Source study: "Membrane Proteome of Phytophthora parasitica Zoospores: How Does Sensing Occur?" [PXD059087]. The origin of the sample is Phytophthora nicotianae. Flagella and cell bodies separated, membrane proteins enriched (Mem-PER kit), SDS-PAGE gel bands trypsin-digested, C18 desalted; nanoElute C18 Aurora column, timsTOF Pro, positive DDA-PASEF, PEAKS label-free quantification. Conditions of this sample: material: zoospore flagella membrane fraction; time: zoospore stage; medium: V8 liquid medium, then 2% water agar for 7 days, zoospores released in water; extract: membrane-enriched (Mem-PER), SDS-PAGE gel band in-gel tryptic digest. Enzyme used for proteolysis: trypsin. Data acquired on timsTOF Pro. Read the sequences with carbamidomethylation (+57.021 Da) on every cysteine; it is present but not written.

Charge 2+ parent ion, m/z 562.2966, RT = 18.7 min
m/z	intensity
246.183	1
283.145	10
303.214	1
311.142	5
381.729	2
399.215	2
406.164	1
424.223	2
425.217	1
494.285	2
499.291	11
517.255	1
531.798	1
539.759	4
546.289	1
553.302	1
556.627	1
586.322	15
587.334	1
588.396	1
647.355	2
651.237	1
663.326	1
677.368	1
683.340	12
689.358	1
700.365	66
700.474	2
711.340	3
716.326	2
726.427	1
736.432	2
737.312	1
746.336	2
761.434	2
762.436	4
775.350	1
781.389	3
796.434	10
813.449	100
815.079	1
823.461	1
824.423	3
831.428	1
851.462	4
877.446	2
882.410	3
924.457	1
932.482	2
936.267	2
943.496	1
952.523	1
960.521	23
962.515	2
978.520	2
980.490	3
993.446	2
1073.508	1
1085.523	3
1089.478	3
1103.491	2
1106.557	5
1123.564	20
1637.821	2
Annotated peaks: 499.29 (y5), 586.32 (y6 +S), 700.37 (y7 +N), 813.45 (y8 +I), 960.52 (y9 +F), 311.14 (b2 +YF), 424.22 (b3 +I), 683.34 (y7-NH3), 796.43 (y8-NH3), 943.50 (y9-NH3), 283.15 (a2)
Likeliest peptide: YFINSPTGPK
How sure: near certain, 99%
Chemical formula: C53H78N12O15; Calculated monoisotopic mass: 1122.5710 Da; Intensity explained: 68%; Bond coverage: 5 of 9; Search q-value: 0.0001; Measured neutral mass: 1122.579 Da; Stretches of unproven order: P6-K10